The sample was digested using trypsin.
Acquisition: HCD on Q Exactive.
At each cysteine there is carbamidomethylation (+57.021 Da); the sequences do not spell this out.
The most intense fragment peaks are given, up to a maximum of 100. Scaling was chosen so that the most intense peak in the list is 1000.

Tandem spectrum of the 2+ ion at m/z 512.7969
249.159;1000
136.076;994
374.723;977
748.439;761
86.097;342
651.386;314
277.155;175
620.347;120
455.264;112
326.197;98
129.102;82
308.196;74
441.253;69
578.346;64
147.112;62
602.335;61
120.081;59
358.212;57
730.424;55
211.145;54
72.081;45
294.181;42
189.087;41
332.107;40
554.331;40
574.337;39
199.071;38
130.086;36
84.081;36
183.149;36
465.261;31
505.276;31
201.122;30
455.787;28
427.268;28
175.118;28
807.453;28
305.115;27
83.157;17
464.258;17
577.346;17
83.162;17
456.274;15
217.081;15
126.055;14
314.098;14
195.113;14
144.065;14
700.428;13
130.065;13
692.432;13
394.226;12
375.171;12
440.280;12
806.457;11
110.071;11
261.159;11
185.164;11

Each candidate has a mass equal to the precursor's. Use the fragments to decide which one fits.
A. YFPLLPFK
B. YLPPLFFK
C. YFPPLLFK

B
b and y ions with a match: 2 for A, 9 for B and 2 for C.

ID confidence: confident, 99%
Identified fragments: Imm-K-NH3 84.08; Imm-L/I 86.10; Imm-F 120.08; y1-H2O 129.10; y1-NH3 130.09; Imm-Y 136.08; y1 147.11; int. LP-CO 183.15; int. PP 195.11; int. LP 211.15; a2 249.16; int. LF 261.16; b2 277.16; y2 294.18; int. LPP 308.20; y5++ 326.20; int. PLF 358.21; y6++ 374.72; y3 441.25; int. PPLF 455.26; y4 554.33; int. PPLFF 602.34; y5 651.39; y6 748.44